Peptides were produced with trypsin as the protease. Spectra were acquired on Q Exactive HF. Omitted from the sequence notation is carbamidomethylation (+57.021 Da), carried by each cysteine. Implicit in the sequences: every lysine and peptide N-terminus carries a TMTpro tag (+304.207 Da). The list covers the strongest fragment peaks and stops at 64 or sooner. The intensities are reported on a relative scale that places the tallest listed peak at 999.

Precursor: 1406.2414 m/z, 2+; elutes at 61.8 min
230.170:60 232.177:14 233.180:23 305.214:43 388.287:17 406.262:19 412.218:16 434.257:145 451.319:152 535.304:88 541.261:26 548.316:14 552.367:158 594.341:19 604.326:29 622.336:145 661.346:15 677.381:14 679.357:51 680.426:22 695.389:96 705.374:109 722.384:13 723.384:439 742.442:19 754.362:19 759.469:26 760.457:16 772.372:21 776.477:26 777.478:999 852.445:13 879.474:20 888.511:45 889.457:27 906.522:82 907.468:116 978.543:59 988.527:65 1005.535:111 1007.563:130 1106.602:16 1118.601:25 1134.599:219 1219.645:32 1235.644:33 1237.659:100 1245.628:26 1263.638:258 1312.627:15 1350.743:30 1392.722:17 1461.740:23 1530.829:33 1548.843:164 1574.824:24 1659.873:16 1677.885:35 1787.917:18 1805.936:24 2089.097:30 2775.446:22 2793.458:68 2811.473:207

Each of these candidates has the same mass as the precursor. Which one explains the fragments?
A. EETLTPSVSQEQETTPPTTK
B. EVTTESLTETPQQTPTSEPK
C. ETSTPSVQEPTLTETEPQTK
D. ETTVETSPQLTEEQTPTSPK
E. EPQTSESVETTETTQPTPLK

C, that is, ETSTPSVQEPTLTETEPQTK.

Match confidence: confident
Ions assigned: 305.214 is cleaved tag | 406.262 is a1 | 412.218 is internal PSVQ | 434.257 is b1 | 451.319 is y1 | 535.304 is b2 | 541.261 is internal PSVQE | 552.367 is y2 | 594.341 is a3 | 604.326 is b3-H2O | 622.336 is b3 | 680.426 is y3 | 695.389 is a4 | 705.374 is b4-H2O | 723.384 is b4 | 759.469 is y4-H2O | 760.457 is y4-NH3 | 777.478 is y4 | 879.474 is a6 | 888.511 is y5-H2O | 889.457 is b6-H2O | 906.522 is y5 | 907.468 is b6 | 988.527 is b7-H2O | 1007.563 is y6 | 1106.602 is a8 | 1118.601 is y7-H2O | 1134.599 is b8 | 1219.645 is y8-H2O | 1235.644 is a9 | 1237.659 is y8 | 1245.628 is b9-H2O | 1263.638 is b9 | 1350.743 is y9 | 1461.740 is b11 | 1530.829 is y11-H2O | 1548.843 is y11 | 1574.824 is b12 | 1659.873 is y12-H2O | 1677.885 is y12 | 1805.936 is y13 | 2089.097 is y16 | 2811.473 is parent